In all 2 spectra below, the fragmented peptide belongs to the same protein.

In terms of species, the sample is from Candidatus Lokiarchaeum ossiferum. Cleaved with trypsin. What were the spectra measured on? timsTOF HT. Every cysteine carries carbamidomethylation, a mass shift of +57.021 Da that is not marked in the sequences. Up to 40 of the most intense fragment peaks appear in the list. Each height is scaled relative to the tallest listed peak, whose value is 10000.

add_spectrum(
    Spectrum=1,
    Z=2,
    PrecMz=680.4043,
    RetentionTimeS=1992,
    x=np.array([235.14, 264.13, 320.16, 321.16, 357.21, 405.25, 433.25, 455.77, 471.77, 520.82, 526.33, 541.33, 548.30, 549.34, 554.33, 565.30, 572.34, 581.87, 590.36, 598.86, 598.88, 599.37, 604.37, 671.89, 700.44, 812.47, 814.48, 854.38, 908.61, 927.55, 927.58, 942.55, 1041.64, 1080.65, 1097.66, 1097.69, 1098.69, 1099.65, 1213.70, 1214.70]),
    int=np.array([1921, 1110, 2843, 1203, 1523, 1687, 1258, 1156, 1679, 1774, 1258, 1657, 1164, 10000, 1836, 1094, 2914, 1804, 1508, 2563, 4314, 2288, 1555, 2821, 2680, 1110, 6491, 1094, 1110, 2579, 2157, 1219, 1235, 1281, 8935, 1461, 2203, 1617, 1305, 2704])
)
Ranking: {"YVGLINKPTLNK": 0.99}
Peaks accounted for:
235.14 a2
320.16 b3
357.21 y3-NH3
405.25 a4
433.25 b4
455.77 y8-NH3++
520.82 y9++
541.33 b10-H2O++
549.34 y10++
554.33 y5-H2O
572.34 y5
590.36 y11-NH3++
598.88 y11++
671.89 parent-NH3++
700.44 y6
814.48 y7
927.55 y8
1080.65 y10-NH3
1097.66 y10
1099.65 b10
1213.70 b11

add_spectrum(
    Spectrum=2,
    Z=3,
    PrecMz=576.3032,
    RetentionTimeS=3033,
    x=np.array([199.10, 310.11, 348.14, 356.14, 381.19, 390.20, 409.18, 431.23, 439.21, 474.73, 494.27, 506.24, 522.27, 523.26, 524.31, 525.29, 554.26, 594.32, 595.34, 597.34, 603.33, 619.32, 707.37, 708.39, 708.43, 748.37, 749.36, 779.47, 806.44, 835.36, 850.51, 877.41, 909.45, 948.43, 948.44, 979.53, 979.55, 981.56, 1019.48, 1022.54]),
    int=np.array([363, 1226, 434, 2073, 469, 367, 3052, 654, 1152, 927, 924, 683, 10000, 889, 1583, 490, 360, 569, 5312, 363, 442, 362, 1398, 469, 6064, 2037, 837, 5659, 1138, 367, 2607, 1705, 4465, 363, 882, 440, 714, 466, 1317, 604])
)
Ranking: {"GHDVIPEEAAIAYLTK": 0.99}
Peaks accounted for:
310.11 b3
356.14 internal PEE
409.18 b4
439.21 b8++
474.73 b9++
494.27 a5
522.27 b5
524.31 y4
594.32 y11-H2O++
595.34 y5
603.33 y11++
619.32 b6
708.43 y6
748.37 b7
779.47 y7
850.51 y8
877.41 b8
948.44 b9
979.55 y9
1019.48 b10

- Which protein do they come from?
  1-deoxy-D-xylulose-5-phosphate synthase (NEF87_004248, A0ABY6HWR4).

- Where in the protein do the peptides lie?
  GHDVIPEEAAIAYLTK (272-287), YVGLINKPTLNK (547-558).

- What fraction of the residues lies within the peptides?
  28 of 655 amino acid residues (4%).